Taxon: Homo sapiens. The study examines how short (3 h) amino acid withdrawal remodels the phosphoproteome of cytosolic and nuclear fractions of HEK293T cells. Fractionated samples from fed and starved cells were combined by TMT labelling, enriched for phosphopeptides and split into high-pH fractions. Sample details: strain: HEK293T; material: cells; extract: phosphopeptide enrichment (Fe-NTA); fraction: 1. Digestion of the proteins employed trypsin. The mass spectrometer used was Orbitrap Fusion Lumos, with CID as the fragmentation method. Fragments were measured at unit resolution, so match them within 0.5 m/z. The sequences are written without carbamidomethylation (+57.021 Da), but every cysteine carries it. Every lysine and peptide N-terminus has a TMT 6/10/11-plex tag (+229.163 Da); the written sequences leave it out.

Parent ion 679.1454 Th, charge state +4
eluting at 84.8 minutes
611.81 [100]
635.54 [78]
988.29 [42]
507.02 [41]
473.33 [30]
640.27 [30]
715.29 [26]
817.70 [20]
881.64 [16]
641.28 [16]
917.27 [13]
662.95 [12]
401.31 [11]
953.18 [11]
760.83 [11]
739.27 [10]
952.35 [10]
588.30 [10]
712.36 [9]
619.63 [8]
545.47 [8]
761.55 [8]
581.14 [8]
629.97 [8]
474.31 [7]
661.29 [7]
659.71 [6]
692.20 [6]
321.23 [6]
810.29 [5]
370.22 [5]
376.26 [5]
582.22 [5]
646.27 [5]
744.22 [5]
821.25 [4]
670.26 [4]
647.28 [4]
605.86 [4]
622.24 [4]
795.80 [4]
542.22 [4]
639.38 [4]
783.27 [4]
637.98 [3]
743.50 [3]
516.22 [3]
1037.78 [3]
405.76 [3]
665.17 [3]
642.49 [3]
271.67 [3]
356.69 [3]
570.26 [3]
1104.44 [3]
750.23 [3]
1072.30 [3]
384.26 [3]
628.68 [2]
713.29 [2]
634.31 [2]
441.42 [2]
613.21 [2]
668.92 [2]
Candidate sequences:
  PIQSKPQSPVIQAAAVS[Phospho]PK | very high, 99%
PTMs: phosphorylation on S17; Elemental formula: C111[13C]12H209N27[15N]3O35P; Calculated mass: 2712.5548 Da; Intensity explained: 44%; Bond coverage: 12 of 18; Protein match: Brefeldin A-inhibited guanine nucleotide-exchange protein 2 (ARFGEF2, Q9Y6D5); Residues: 211-229; Measured neutral mass: 2712.552 Da; Order not fixed by the main ion series: P1-K5, P6-Q7, P9-V10
Fragment assignments: b15²⁺ (988.29), b5²⁺ (507.02), y2 (473.33), y3 (640.27), b11²⁺ (817.70), b12²⁺ or y6 (881.64), b13²⁺ (917.27), b8²⁺ (662.95), b10²⁺ (760.83), y4 (739.27), y7 (952.35), y9-H2O²⁺ (588.30), y5-H3PO4 (712.36), b7²⁺ (619.63), y2 M+1 (474.31), y5 (810.29), y1 (376.26), y3-H2O (622.24), y3-H3PO4 (542.22), b16²⁺ (1037.78), y3-H3PO4²⁺ (271.67), y5-H3PO4²⁺ (356.69), b17-H3PO4²⁺ (1072.30), y5-H3PO4 M+1 (713.29)